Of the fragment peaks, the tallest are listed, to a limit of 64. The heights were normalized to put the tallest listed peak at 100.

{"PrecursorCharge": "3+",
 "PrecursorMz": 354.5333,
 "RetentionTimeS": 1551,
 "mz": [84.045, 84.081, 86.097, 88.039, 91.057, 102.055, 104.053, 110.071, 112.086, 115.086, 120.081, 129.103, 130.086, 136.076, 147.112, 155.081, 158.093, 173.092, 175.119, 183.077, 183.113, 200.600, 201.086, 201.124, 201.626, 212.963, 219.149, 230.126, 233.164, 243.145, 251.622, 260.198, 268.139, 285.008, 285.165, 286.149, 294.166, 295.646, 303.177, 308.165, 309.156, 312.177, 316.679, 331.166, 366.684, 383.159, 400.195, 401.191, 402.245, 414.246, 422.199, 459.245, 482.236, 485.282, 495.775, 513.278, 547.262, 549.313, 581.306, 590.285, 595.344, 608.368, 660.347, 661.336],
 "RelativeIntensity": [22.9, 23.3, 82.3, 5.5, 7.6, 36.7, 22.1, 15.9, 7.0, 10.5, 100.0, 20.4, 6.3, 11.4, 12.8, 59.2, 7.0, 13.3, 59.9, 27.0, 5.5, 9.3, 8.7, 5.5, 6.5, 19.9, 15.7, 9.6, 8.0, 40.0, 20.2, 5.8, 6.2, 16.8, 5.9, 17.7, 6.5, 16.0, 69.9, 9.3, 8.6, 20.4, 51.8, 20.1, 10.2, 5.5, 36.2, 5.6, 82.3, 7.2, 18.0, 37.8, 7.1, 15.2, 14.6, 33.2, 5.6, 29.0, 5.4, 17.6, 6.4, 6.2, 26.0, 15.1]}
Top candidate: AGRDIFVQR
Confidence: confident, 99%
Competing matches: none
Calculated mass: 1060.5778 Da
Mass error: +0.3 ppm
Matched intensity: 48%
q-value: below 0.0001
Observed mass: 1060.578 Da
Annotation:
y1 175.119
y2 303.177
y3 402.245
y3++ 201.626
y4 549.313
y8++ 495.775
b3 285.165
b4 400.195
b4++ 200.600
b5 513.278
b6 660.347
y1-NH3 158.093
y2-NH3 286.149
b3-NH3 268.139
a5 485.282
immonium Q-NH3 84.045
immonium L/I 86.097
immonium D 88.039
immonium R-NH3 112.086
immonium F 120.081

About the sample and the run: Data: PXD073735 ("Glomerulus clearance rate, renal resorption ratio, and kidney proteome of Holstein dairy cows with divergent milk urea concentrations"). Source organism: Bos taurus. Experimental condition: strain: German Holstein; material: kidney cortex and medulla; medium: total mixed ration, 15% crude protein. The proteins had been digested by trypsin. MS instrument: Q Exactive HF.